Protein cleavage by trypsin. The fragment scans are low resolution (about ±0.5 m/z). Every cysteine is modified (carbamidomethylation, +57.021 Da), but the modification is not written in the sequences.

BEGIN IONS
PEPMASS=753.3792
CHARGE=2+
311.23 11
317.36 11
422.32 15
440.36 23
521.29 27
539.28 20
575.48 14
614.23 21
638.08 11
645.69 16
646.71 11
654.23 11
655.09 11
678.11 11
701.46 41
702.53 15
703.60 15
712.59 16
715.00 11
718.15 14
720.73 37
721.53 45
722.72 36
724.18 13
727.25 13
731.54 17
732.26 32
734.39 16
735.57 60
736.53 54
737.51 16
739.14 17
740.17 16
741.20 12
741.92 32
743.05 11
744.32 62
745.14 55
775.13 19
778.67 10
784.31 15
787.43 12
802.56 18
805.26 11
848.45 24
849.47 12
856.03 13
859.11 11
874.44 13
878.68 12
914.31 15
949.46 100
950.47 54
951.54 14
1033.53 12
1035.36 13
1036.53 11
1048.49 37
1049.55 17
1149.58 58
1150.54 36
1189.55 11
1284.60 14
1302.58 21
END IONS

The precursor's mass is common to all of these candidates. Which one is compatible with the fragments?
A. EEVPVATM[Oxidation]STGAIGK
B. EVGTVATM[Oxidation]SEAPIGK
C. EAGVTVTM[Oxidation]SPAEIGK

Choice C, EAGVTVTM[Oxidation]SPAEIGK. In terms of matched b and y ions, the counts are 3 for A, 8 for B and 11 for C.

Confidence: firm, 99%
Interpreted peaks:
y9: 949.46
prec-H2O^2+: 744.32
y11: 1149.58
y9 isotope: 950.47
y7: 701.46
y10: 1048.49
y11 isotope: 1150.54
y8: 848.45
y6: 614.23
b13: 1302.58
b6-H2O: 539.28
y10 isotope: 1049.55
y7 isotope: 702.53
y11^2+: 575.48
b13-H2O: 1284.60
b9-H2O: 874.44
b8-H2O: 787.43
y8 isotope: 849.47
b12: 1189.55
b8: 805.26